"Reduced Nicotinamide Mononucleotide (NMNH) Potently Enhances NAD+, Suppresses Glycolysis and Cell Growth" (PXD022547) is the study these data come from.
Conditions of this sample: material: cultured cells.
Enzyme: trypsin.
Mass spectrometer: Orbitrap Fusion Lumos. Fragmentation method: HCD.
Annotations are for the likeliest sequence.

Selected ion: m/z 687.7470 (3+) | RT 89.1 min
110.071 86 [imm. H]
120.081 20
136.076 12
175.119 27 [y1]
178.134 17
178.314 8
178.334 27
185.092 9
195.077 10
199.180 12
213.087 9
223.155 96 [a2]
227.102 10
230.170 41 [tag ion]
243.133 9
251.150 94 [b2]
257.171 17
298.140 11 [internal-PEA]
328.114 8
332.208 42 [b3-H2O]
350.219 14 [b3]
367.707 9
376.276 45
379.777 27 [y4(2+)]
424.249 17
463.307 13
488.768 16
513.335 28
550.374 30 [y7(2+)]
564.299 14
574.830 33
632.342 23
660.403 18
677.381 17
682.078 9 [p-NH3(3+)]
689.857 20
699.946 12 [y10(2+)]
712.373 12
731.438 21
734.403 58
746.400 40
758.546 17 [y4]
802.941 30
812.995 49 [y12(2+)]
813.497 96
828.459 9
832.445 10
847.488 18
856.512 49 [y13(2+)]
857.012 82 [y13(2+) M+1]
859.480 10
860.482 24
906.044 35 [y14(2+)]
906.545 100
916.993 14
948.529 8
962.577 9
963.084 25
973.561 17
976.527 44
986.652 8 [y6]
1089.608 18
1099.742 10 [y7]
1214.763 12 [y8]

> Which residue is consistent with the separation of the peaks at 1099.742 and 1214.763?
Between the peaks lies a gap of 115.021, matching aspartate (D), for which the residue mass is 115.027.

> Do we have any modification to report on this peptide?
Affirmative: a TMT 6/10/11-plex tag on K13.

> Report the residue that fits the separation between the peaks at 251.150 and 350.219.
A gap of 99.069 fits valine (V), residue mass 99.068.

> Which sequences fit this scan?
1. HLVSPEALDLLDK[TMT6plex]LLR | 99%

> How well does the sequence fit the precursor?
Since the calculated m/z is 687.7472, the error works out to -0.2 ppm.

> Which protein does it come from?
Casein kinase II subunit alpha' (CSNK2A2, P19784), residues 292 to 307.

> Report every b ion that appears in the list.
b2 and b3.

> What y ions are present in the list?
y1, y4, y6, y7, y8, y10, y12, y13 and y14.